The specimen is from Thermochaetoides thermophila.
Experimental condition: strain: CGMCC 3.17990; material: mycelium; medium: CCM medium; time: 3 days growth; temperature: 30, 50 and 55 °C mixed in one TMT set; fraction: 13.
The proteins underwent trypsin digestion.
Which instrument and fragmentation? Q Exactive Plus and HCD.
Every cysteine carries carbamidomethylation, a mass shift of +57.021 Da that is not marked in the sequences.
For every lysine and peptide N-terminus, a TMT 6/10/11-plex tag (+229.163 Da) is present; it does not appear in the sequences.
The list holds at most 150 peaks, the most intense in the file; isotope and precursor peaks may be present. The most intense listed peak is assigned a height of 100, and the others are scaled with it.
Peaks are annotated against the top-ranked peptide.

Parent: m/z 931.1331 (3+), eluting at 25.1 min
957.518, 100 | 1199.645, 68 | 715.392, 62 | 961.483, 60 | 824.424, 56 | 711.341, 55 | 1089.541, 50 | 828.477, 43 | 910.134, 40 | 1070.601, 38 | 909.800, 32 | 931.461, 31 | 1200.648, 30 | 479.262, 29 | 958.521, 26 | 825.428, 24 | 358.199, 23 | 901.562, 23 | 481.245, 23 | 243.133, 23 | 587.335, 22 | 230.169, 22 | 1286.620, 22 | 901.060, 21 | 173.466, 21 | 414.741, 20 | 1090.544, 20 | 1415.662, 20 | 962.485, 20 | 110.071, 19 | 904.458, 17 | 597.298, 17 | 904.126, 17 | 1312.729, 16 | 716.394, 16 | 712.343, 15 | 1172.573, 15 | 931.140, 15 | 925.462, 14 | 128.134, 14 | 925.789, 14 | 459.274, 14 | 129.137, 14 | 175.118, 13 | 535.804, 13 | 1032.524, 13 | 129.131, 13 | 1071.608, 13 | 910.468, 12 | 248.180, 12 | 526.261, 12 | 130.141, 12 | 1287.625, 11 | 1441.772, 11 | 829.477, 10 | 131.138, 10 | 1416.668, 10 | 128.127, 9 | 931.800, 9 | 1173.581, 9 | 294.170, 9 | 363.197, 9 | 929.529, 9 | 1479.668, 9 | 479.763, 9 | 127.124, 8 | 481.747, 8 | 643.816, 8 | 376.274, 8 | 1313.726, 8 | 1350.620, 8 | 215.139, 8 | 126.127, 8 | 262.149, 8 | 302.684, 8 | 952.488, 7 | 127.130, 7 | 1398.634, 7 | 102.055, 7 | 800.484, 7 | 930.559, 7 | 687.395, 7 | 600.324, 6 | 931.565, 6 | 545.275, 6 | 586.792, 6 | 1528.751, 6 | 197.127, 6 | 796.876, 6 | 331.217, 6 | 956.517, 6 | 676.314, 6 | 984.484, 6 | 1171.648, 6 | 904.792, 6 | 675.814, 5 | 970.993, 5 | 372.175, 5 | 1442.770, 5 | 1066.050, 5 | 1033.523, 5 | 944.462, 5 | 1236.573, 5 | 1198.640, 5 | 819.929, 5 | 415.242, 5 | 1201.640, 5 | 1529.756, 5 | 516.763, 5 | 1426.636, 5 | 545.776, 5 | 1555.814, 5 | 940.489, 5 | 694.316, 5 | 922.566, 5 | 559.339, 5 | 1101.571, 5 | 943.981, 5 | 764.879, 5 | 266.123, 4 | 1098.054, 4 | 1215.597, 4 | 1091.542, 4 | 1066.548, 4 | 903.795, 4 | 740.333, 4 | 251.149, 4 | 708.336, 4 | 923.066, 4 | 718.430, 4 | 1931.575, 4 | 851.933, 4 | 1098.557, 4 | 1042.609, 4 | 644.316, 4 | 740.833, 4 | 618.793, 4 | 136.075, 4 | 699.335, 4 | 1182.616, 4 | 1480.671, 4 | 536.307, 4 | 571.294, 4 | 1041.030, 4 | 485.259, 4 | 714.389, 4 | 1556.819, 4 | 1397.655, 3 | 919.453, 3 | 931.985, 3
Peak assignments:
  102.06 immonium E
  110.07 immonium H
  126.13 tag reporter
  127.12 tag reporter
  127.13 tag reporter
  128.13 tag reporter
  128.13 tag reporter
  129.13 tag reporter
  129.14 tag reporter
  130.14 tag reporter
  131.14 tag reporter
  136.08 immonium Y
  175.12 y1
  215.14 internal LE-CO
  230.17 cleaved tag
  243.13 internal LE
  251.15 internal HL
  262.15 y2
  266.12 internal GAH
  331.22 b1
  363.20 y3
  372.18 internal ELE
  459.27 b2
  481.25 y8++
  481.75 y8++ isotope
  485.26 internal LELE
  516.76 y9++
  526.26 y4
  545.28 y10++
  545.78 y10++ isotope
  559.34 a3
  586.79 y11-CH4SO++
  587.34 b3
  597.30 y5
  618.79 y11++
  643.82 y12-CH4SO++
  644.32 y12-CH4SO++ isotope
  675.81 y12++
  676.31 y12++ isotope
  687.40 a4
  694.32 y6-NH3
  708.34 y13-CH4SO++
  711.34 y6
  712.34 y6 isotope
  715.39 b4
  716.39 b4 isotope
  740.33 y13++
  740.83 y13++ isotope
  764.88 y14-CH4SO++
  796.88 y14++
  800.48 a5
  824.42 y7
  825.43 y7 isotope
  828.48 b5
  829.48 b5 isotope
  909.80 precursor-CH4SO+++
  910.13 precursor-CH4SO+++ isotope
  910.47 precursor-CH4SO+++ 2nd isotope
  925.46 precursor-NH3+++
  925.79 precursor-NH3+++ isotope
  929.53 a6
  940.49 b6-NH3
  944.46 y8-NH3
  957.52 b6
  958.52 b6 isotope
  961.48 y8
  962.49 y8 isotope
  984.48 b15++
  1032.52 y9
  1033.52 y9 isotope
  1041.03 b16++
  1042.61 a7
  1070.60 b7
  1071.61 b7 isotope
  1089.54 y10
  1090.54 y10 isotope
  1091.54 y10 2nd isotope
  1098.05 b17++
  1098.56 b17++ isotope
  1171.65 a8
  1172.57 y11-CH4SO
  1173.58 y11-CH4SO isotope
  1182.62 b8-NH3
  1199.65 b8
  1200.65 b8 isotope
  1236.57 y11
  1286.62 y12-CH4SO
  1287.63 y12-CH4SO isotope
  1312.73 b9
  1313.73 b9 isotope
  1350.62 y12
  1415.66 y13-CH4SO
  1416.67 y13-CH4SO isotope
  1441.77 b10
  1442.77 b10 isotope
  1479.67 y13
  1480.67 y13 isotope
  1528.75 y14-CH4SO
  1529.76 y14-CH4SO isotope
  1555.81 b11
  1556.82 b11 isotope
Suggested sequence: TQQQLELEIENM[+15.9949]GAHLNAYTSR [confident, 99%]
Calculated monoisotopic mass: 2790.3809 Da; Backbone bonds with an ion: 21 of 21; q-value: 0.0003; Protein match: mitochondrial processing peptidase (CTHT_0055060, G0SBW8); Protein positions: 136-157